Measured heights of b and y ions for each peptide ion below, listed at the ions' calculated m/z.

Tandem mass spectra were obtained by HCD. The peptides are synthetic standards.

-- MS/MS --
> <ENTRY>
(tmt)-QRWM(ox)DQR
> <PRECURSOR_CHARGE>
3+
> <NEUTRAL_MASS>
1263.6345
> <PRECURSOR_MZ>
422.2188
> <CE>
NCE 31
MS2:
mz 175.119 i 15 assignment y1
mz 257.669 i 11 assignment b2++
mz 303.178 i 100 assignment y2
mz 350.708 i 2 assignment b3++
mz 418.204 i 7 assignment y3
mz 424.226 i 2 assignment b4++
mz 481.739 i 38 assignment b5++
mz 545.769 i 4 assignment b6++
mz 565.240 i 2 assignment y4

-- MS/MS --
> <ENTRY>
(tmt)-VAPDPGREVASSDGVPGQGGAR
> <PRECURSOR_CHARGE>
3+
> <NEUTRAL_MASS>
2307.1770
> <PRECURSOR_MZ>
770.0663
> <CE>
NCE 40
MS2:
mz 175.119 i 14 assignment y1
mz 303.178 i 1 assignment y3
mz 321.670 i 1 assignment y7++
mz 329.239 i 29 assignment b1
mz 360.199 i 4 assignment y4
mz 400.276 i 26 assignment b2
mz 488.258 i 2 assignment y5
mz 497.328 i 2 assignment b3
mz 545.279 i 2 assignment y6
mz 611.343 i 4 assignment b10++
mz 612.355 i 82 assignment b4
mz 642.332 i 26 assignment y7
mz 698.375 i 1 assignment b12++
mz 741.400 i 2 assignment y8
mz 755.889 i 4 assignment b13++
mz 766.430 i 2 assignment b6
mz 784.399 i 6 assignment b14++
mz 798.422 i 47 assignment y9
mz 833.934 i 3 assignment b15++
mz 848.922 i 100 assignment y18++
mz 913.449 i 4 assignment y10
mz 1000.481 i 6 assignment y11
mz 1087.513 i 10 assignment y12
mz 1158.550 i 12 assignment y13
mz 1257.618 i 6 assignment y14
mz 1386.661 i 5 assignment y15

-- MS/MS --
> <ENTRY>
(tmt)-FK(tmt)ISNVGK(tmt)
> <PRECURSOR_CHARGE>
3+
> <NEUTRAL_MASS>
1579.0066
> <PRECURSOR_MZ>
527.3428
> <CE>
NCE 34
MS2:
mz 367.752 i 40 assignment b2++
mz 376.276 i 22 assignment y1
mz 377.239 i 10 assignment b1
mz 424.294 i 56 assignment b3++
mz 433.297 i 78 assignment y2
mz 467.810 i 45 assignment b4++
mz 524.831 i 100 assignment b5++
mz 532.366 i 31 assignment y3
mz 574.366 i 40 assignment b6++
mz 602.395 i 28 assignment y7++
mz 646.409 i 30 assignment y4
mz 733.441 i 34 assignment y5
mz 846.525 i 10 assignment y6
mz 1048.656 i 4 assignment b5

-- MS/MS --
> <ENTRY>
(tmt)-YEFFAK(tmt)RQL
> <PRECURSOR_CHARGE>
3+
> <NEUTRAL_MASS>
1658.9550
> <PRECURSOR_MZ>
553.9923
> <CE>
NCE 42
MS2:
mz 132.102 i 6 assignment y1
mz 260.160 i 4 assignment y2
mz 387.263 i 3 assignment y4++
mz 393.234 i 34 assignment b1
mz 416.262 i 9 assignment y3
mz 422.782 i 2 assignment y5++
mz 496.316 i 6 assignment y6++
mz 522.276 i 100 assignment b2
mz 569.850 i 19 assignment y7++
mz 622.858 i 31 assignment b6++
mz 634.372 i 14 assignment y8++
mz 669.345 i 77 assignment b3
mz 700.908 i 5 assignment b7++
mz 816.413 i 22 assignment b4
mz 844.557 i 6 assignment y5
mz 887.450 i 11 assignment b5
mz 991.625 i 3 assignment y6
mz 1138.693 i 3 assignment y7
mz 1267.736 i 3 assignment y8

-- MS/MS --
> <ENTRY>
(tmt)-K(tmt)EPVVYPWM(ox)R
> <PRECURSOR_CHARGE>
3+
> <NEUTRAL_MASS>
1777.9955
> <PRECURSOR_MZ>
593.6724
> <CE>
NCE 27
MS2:
mz 175.119 i 12 assignment y1
mz 358.739 i 100 assignment b2++
mz 456.800 i 25 assignment b4++
mz 506.334 i 25 assignment b5++
mz 587.865 i 62 assignment b6++

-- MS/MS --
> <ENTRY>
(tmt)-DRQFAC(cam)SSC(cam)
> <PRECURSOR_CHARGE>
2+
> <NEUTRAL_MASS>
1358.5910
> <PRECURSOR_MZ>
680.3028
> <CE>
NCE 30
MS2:
mz 179.048 i 100 assignment y1
mz 266.081 i 57 assignment y2
mz 345.197 i 58 assignment b1
mz 353.113 i 24 assignment y3
mz 388.716 i 14 assignment b4++
mz 424.235 i 25 assignment b5++
mz 501.298 i 12 assignment b2
mz 504.250 i 46 assignment b6++
mz 513.143 i 18 assignment y4
mz 547.766 i 41 assignment b7++
mz 584.180 i 7 assignment y5
mz 591.282 i 97 assignment b8++
mz 629.357 i 9 assignment b3
mz 776.425 i 7 assignment b4
mz 847.462 i 18 assignment b5
mz 1007.493 i 7 assignment b6
mz 1015.408 i 26 assignment y8
mz 1094.525 i 8 assignment b7
mz 1181.557 i 11 assignment b8

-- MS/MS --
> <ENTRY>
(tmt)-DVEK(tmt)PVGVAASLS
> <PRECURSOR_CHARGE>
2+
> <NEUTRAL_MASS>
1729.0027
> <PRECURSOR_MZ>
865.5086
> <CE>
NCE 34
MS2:
mz 219.134 i 6 assignment y2
mz 306.166 i 1 assignment y3
mz 345.197 i 23 assignment b1
mz 444.266 i 8 assignment b2
mz 563.847 i 31 assignment b6++
mz 573.308 i 17 assignment b3
mz 592.358 i 61 assignment b7++
mz 641.892 i 81 assignment b8++
mz 677.411 i 100 assignment b9++
mz 712.929 i 74 assignment b10++
mz 756.445 i 66 assignment b11++
mz 800.451 i 3 assignment y9
mz 812.987 i 10 assignment b12++
mz 930.566 i 12 assignment b4
mz 1027.619 i 2 assignment b5
mz 1126.687 i 4 assignment b6
mz 1157.709 i 2 assignment y10
mz 1183.709 i 4 assignment b7
mz 1282.777 i 3 assignment b8
mz 1353.814 i 3 assignment b9
mz 1385.820 i 2 assignment y12
mz 1424.851 i 1 assignment b10